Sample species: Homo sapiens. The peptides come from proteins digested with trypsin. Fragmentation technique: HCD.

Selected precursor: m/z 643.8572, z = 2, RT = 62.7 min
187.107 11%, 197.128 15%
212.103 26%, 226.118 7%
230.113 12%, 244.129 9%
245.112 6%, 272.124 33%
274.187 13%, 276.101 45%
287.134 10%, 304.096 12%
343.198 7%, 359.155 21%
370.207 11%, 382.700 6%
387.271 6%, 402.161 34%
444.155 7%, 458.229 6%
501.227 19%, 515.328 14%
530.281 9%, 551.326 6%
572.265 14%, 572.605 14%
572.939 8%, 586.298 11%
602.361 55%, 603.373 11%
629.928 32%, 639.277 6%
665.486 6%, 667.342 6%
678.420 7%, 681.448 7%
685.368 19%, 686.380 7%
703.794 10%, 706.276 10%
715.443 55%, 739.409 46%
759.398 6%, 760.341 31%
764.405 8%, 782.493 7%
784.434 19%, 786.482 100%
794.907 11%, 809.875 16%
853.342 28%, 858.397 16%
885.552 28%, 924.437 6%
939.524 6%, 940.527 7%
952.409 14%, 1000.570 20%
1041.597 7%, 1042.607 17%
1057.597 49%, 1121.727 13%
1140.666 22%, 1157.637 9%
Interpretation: (carb)-SVGDVALSQIVR
Est. probability: 99%
Also possible: none close
Error: +0.6 ppm; Intensity explained: 44%; Bonds covered: 9 of 11
Marked peaks: 786.482 (y7); 715.443 (y6); 602.361 (y5); 1057.597 (y10); 402.161 (b4); 272.124 (int. VGD); 885.552 (y8); 212.103 (b2-H2O); 1000.570 (y9); 501.227 (b5); 572.265 (b6); 515.328 (y4); 274.187 (y2); 230.113 (b2); 287.134 (b3); 387.271 (y3); 667.342 (b7-H2O)